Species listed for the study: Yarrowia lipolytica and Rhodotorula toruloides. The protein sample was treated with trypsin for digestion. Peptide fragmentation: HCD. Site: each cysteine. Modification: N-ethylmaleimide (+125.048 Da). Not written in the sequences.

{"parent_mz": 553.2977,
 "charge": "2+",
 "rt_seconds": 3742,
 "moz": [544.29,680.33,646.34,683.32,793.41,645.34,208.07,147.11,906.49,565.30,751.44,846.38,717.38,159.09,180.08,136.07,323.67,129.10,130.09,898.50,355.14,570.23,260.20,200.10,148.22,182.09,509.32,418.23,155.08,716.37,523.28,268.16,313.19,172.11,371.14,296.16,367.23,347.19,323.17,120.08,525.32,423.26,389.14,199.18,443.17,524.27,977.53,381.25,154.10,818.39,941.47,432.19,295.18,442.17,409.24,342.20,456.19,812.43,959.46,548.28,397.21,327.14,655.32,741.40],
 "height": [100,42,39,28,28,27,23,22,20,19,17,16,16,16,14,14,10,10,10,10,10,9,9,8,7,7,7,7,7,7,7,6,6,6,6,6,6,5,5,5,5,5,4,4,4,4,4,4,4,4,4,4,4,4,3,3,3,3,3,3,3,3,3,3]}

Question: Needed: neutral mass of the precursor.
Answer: 1104.581 Da. Working: subtract the proton mass 1.00728 from the m/z, then multiply by 2.

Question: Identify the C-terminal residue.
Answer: K (lysine).

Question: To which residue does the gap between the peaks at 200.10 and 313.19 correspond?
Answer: Gap: 113.09 | Match: leucine or isoleucine (L/I) | Residue mass: 113.08

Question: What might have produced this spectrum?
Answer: QALLDFAAEK
Est. probability: 99%

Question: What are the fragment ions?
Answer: 147.11 y1, 347.19 y3, 418.23 y4, 565.30 y5, 680.33 y6, 793.41 y7, 397.21 y7++, 906.49 y8, 977.53 y9, 200.10 b2, 313.19 b3, 129.10 y1-H2O, 130.09 y1-NH3, 182.09 b2-H2O, 295.18 b3-H2O, 296.16 b3-NH3, 409.24 b4-NH3, 523.28 b5-H2O, 524.27 b5-NH3, 741.40 b7-H2O, 812.43 b8-H2O, 941.47 b9-H2O, 172.11 a2, 544.29 prec-H2O++, 342.20 int LLD, 120.08 imm F

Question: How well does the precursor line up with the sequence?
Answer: The m/z should be 553.2980 in theory, so the error is -0.6 ppm.

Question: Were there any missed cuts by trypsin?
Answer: No.

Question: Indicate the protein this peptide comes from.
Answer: Argininosuccinate synthase (RHTO0S_04e10814g, A0A061AQK2, Rhodotorula toruloides), residues 164 to 173 (other genes whose proteins hold it: 2).

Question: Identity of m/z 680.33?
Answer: The peak at m/z 680.33 is assigned to y6, which represents the last 6 residues (DFAAEK), charge 1+.